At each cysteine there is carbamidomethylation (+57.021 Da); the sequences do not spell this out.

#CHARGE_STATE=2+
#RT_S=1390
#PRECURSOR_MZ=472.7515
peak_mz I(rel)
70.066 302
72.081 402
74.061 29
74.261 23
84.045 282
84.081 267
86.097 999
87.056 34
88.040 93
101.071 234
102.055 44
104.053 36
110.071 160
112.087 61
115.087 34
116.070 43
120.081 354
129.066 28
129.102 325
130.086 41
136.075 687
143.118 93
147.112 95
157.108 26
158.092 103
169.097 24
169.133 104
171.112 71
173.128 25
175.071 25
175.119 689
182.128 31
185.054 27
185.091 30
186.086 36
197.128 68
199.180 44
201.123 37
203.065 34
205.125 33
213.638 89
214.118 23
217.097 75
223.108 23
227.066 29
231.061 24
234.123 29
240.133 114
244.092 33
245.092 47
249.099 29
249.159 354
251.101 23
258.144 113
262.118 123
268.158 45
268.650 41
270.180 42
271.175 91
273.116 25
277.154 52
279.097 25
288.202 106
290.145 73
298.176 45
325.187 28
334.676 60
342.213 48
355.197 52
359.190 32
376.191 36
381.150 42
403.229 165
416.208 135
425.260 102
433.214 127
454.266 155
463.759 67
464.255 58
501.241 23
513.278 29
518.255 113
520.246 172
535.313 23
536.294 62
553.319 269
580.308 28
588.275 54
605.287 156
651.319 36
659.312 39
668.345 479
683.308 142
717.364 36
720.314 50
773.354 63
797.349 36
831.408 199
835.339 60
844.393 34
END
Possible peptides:
  LYDQHIR	99%
Modified residues: none
Theoretical neutral mass: 943.4876 Da
Precursor mass error: +0.9 ppm
Intensity explained: 50%
Bond coverage: 6 of 6
Observed mass: 943.488 Da
Assignments:
| m/z | ion |
|---|---|
| 175.119 | y1 |
| 288.202 | y2 |
| 425.260 | y3 |
| 553.319 | y4 |
| 668.345 | y5 |
| 334.676 | y5^2 |
| 831.408 | y6 |
| 416.208 | y6^2 |
| 277.154 | b2 |
| 157.108 | y1-18 |
| 158.092 | y1-17 |
| 271.175 | y2-17 |
| 536.294 | y4-17 |
| 268.650 | y4-17^2 |
| 651.319 | y5-17 |
| 249.159 | a2 |
| 244.092 | DQ internal |
| 251.101 | YD-28 internal |
| 279.097 | YD internal |
| 381.150 | DQH internal |
| 84.045 | immonium Q-17 |
| 86.097 | immonium L/I |
| 88.040 | immonium D |
| 101.071 | immonium Q |
| 110.071 | immonium H |
| 112.087 | immonium R-17 |
| 136.075 | immonium Y |
Looks chimeric with: FNYSGSGGR, 2+, precursor 472.71. Ions: b2 262.118, y4 376.191, y5 433.214, y6 520.246, y7 683.308, y8 797.349

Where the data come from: The sample was obtained from Mus musculus. Sample conditions: material: whole brain; genotype: wild type (Grb2 fl/fl control). The protease here was trypsin. Acquisition: HCD on Q Exactive Plus.